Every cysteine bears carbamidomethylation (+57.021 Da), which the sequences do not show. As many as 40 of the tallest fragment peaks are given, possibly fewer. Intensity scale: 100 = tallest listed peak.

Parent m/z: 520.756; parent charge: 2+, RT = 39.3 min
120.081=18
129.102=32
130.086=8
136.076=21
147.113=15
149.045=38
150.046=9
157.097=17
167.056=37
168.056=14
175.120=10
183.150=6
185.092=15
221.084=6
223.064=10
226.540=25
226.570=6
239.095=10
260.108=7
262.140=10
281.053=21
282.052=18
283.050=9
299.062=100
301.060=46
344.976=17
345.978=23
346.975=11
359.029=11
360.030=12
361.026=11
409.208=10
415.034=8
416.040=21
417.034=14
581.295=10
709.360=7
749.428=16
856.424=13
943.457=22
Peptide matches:
* PSFQATFDK 99%
Elemental formula: C48H69N11O15; Share of listed intensity explained: 25%; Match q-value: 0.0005; Neutral mass: 1039.497 Da
Peak assignments:
120.081: Imm-F
129.102: y1-18
130.086: y1-17
147.113: y1
157.097: a2
185.092: b2
262.140: y2
409.208: y3
581.295: y5
709.360: y6
856.424: y7
943.457: y8

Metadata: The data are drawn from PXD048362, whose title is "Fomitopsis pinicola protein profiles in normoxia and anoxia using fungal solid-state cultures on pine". Organism: Fomitopsis pinicola. Cleavage enzyme: trypsin. Measurements were performed with Orbitrap Exploris 480 as the instrument.